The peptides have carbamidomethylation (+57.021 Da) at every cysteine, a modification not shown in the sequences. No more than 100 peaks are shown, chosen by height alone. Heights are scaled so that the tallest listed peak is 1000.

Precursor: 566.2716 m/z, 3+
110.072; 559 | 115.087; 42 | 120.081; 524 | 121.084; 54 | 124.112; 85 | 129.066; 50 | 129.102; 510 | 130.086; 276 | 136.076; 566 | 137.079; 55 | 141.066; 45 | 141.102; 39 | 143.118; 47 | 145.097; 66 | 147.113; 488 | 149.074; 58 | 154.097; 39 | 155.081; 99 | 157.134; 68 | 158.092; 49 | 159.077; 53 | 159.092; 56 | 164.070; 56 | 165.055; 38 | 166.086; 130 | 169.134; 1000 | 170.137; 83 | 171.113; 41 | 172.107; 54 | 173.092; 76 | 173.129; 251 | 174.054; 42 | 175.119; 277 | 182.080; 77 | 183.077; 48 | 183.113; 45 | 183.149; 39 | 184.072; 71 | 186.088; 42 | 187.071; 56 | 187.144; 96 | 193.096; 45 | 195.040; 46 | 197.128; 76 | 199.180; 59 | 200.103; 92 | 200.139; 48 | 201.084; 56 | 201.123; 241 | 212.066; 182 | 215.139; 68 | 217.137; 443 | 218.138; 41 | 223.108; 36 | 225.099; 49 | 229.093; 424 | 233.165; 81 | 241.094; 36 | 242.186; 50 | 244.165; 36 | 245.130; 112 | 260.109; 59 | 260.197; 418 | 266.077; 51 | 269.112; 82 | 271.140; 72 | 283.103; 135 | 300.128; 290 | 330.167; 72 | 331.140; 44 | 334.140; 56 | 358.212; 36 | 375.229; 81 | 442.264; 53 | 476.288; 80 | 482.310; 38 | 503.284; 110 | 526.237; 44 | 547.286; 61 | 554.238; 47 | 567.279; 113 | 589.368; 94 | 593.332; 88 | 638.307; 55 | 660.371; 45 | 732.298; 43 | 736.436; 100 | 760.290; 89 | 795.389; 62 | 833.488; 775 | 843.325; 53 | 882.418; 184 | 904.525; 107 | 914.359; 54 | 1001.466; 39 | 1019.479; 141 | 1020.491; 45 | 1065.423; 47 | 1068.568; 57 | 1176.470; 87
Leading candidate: LMQAAYHSSDAFDLK
Assignment confidence: 99%
Close rivals: none close
Mods: none; Formula: C75H113N19O24S; Calculated monoisotopic mass: 1695.7927 Da; Share of listed intensity explained: 38%; Observed mass: 1695.793 Da; Order not shown by the fragments: L1-M2, Q3-Y6, S9-D10, A11-D13
Marked peaks:
110.07	imm(H)
120.08	imm(F)
121.08	imm(F) 13C
129.10	y1-H2O
130.09	y1-NH3
136.08	imm(Y)
137.08	imm(Y) 13C
147.11	y1
217.14	a2
218.14	a2 13C
242.19	y2-H2O
245.13	b2
260.20	y2
271.14	int(QAA)
334.14	int(DAF)
593.33	y5
795.39	y7
882.42	y8
1001.47	y9-H2O
1019.48	y9
1020.49	y9 13C

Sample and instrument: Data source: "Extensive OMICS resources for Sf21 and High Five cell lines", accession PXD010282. The study covers Spodoptera frugiperda and Trichoplusia ni. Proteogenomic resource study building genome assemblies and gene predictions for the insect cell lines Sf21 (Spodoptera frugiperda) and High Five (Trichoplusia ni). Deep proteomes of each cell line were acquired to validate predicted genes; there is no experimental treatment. Cleavage enzyme: trypsin. Where isotope peaks gave a fragment's charge, it was converted to its singly charged m/z.